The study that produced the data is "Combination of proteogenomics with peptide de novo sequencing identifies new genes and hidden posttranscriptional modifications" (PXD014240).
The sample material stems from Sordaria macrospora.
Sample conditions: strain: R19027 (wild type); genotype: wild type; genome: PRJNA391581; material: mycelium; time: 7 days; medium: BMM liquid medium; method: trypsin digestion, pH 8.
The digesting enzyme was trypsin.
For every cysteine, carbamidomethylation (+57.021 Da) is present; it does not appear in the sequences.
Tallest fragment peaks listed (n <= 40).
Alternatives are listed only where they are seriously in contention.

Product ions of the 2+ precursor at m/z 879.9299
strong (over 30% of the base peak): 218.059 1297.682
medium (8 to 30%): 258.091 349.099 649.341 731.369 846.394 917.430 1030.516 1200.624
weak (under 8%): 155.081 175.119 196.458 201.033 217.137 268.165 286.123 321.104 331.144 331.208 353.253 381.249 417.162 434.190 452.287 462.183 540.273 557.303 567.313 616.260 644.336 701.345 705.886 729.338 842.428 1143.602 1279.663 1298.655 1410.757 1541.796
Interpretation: GCMLPGLLADSSPEGVR
Probability correct: 99%
Elemental formula: C73H123N21O25S2; Cleavages seen: 13 of 16; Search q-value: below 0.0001; Protein: NADP-dependent oxidoreductase domain-containing protein (SMACR_00351, A0A8S8ZF76); Position in protein: 83-99; Organism: Sordaria macrospora; Observed mass: 1757.845 Da
Fragment ions:
m/z 155.081: PG internal
m/z 175.119: y1
m/z 218.059: b2
m/z 268.165: LPG internal
m/z 321.104: a3
m/z 331.208: y3
m/z 349.099: b3
m/z 381.249: LPGL internal
m/z 434.190: a4
m/z 452.287: PGLLA internal
m/z 462.183: b4
m/z 540.273: y5-NH3
m/z 557.303: y5
m/z 567.313: PGLLAD internal
m/z 616.260: b6
m/z 644.336: y6
m/z 649.341: y13^2
m/z 701.345: a7
m/z 705.886: y14^2
m/z 729.338: b7
m/z 731.369: y7
m/z 842.428: b8
m/z 846.394: y8
m/z 917.430: y9
m/z 1030.516: y10
m/z 1143.602: y11
m/z 1200.624: y12
m/z 1279.663: y13-H2O
m/z 1297.682: y13
m/z 1410.757: y14
m/z 1541.796: y15